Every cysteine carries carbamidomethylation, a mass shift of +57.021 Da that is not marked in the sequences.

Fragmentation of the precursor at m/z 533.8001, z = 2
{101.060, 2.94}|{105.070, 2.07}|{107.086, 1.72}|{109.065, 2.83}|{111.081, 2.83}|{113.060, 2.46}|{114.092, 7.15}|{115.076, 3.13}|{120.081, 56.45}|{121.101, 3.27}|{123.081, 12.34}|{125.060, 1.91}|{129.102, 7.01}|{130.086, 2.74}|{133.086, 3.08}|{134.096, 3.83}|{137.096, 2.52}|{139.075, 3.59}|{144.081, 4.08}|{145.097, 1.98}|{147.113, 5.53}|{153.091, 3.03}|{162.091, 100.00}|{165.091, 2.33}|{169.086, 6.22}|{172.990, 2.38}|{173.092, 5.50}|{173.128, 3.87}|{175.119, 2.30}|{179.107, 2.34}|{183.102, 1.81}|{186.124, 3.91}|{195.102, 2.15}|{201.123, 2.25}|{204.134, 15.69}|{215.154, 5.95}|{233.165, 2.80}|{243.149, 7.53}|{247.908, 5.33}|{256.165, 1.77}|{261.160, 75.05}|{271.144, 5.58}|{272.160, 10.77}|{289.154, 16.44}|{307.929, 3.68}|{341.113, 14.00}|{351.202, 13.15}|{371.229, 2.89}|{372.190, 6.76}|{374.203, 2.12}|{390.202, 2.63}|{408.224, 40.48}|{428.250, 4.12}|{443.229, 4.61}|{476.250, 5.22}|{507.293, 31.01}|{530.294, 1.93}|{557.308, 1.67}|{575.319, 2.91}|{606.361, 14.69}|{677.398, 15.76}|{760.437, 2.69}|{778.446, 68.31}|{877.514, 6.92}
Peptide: (+42.01)-FVTAVVGFGK - 80%
Labelled peaks: [(162.09, "a1"), (261.16, "a2"), (778.45, "y8"), (120.08, "Imm-F"), (408.22, "y4"), (507.29, "y5"), (289.15, "b2"), (677.40, "y7"), (204.13, "y2"), (606.36, "y6"), (351.20, "y3"), (272.16, "int. VTA"), (129.10, "y1-H2O"), (877.51, "y9"), (372.19, "b3-H2O"), (271.14, "b2-H2O"), (147.11, "y1"), (173.09, "int. TA"), (443.23, "b4-H2O"), (186.12, "y2-H2O"), (173.13, "int. VT-CO"), (371.23, "int. VTAV"), (130.09, "y1-NH3"), (760.44, "y8-H2O"), (390.20, "b3"), (201.12, "int. VT"), (145.10, "int. TA-CO"), (256.17, "int. VVG")]

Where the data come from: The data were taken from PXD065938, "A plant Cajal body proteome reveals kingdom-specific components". This one is from Nicotiana benthamiana. Experimental condition: material: leaf; extract: streptavidin-enriched biotinylated proteins; treatment: biotin labelling; method: Q Exactive HF, top7; pooled peak list. Protease for the digest: trypsin. Processing: isotope clusters collapsed and converted to charge 1; other peaks left as measured.